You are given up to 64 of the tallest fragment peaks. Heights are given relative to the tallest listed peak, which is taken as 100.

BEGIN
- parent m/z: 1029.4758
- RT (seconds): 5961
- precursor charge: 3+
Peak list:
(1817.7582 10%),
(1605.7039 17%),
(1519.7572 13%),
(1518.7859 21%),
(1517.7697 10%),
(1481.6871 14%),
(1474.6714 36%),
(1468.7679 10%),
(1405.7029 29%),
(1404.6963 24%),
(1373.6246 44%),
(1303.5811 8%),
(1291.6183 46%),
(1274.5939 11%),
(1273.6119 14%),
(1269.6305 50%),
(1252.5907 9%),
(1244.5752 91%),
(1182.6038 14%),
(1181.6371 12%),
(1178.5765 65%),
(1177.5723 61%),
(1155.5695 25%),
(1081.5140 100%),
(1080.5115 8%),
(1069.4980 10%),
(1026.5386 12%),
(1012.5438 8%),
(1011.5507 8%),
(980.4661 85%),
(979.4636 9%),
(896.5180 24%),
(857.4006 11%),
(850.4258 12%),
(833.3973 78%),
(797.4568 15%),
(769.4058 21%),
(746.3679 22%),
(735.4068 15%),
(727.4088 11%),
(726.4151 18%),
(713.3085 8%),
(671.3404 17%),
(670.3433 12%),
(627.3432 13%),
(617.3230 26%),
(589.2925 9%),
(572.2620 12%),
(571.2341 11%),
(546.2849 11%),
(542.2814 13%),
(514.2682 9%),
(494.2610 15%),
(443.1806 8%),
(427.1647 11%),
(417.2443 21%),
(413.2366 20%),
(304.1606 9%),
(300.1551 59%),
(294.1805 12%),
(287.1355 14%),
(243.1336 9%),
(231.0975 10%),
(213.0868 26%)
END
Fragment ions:
| m/z | ion |
|---|---|
| 304.16 | y2 +ER |
| 417.24 | y3 +L |
| 546.28 | y4 +E |
| 617.32 | y5 +A |
| 746.37 | y6 +E |
| 833.40 | y7 +S |
| 980.47 | y8 +F |
| 1081.51 | y9 +T |
| 1244.58 | y10 +Y |
| 1373.62 | y11 +E |
| 1474.67 | y12 +T |
| 1605.70 | y13 +M |
| 300.16 | b3 +DAL |
| 413.24 | b4 +L |
| 542.28 | b5 +E |
| 670.34 | b6 +Q |
| 769.41 | b7 +V |
| 1026.54 | b9 +KE |
| 1269.63 | b11 +EN |
| 857.40 | b15^2 |
| 287.14 | y2-17 |
| 1252.59 | b11-17 |
| 213.09 | int PD |
| 231.10 | int TE |
| 243.13 | int LE |
Candidate: DALLEQVKEENPDMTEYTFSEAELER
Certainty: 0.99
Modifications: none | Theoretical neutral mass: 3085.4074 Da | Matched intensity: 55% | Bond coverage: 19 of 25 | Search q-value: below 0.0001 | Protein: lipoate--protein ligase (IGS65_008310, A0AAX1K295) | Residues: 199-224 | Measured neutral mass: 3085.406 Da

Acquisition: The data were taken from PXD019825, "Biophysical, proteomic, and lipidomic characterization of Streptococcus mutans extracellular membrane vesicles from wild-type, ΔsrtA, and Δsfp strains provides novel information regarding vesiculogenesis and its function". Derived from Streptococcus mutans serotype C. Sample details: material: cytoplasmic membrane; medium: Terleckyj defined medium; genotype: srtA deletion. enzyme=trypsin. Acquisition was done on Q Exactive HF.